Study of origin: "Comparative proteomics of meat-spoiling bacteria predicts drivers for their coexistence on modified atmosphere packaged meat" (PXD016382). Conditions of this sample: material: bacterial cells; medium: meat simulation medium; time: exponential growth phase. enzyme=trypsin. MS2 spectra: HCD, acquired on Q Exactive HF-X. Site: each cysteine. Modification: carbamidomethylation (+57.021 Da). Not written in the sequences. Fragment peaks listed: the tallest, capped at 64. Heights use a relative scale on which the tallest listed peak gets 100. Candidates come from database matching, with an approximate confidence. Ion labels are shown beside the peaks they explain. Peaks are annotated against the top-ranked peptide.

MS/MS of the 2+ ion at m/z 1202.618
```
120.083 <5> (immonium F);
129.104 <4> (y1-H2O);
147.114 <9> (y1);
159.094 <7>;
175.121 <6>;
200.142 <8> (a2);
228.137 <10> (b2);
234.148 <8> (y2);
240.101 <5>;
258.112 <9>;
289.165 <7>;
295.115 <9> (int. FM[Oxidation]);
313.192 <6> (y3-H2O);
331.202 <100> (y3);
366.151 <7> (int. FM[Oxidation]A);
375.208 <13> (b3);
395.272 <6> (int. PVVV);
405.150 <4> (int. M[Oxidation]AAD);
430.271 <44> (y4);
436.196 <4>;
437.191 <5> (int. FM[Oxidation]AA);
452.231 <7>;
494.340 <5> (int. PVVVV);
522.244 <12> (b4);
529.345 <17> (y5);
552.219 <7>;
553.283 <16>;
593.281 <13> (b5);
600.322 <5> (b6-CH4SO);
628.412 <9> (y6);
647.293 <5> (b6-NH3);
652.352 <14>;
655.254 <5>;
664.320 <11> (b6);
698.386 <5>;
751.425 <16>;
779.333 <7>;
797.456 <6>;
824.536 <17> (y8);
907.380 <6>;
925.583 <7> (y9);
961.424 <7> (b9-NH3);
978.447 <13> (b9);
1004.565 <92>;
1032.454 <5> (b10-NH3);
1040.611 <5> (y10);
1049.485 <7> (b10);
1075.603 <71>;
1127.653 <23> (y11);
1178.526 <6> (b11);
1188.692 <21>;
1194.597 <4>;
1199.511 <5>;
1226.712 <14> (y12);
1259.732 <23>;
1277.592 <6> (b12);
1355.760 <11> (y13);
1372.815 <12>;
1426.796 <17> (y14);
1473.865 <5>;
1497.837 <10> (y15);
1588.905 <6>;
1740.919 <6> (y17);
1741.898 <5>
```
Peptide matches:
#1 NIFM[Oxidation]AADQAAEVSDTPVVVVPSK (prob. 90%)
Elemental formula: C105H170N26O36S; Intensity explained: 56%; Bond coverage: 19 of 22; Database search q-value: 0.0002; Source protein: DAK2 domain-containing protein (RAK27_17205, A0AAW9K3M9); Position in protein: 397-419; Precursor neutral mass: 2403.221 Da; Order taken from the database: N1-I2, D7-Q8, P16-V17
Likely interfering peptide: EQWNDGSNTLAIAPGVVVTYNR (2+, m/z 1202.62): y1 175.121, b2 258.112, y2 289.165, y3 452.231, y4 553.283, y5 652.352, y9 1004.565, y10 1075.603, y11 1188.692, y12 1259.732, y13 1372.815, y14 1473.865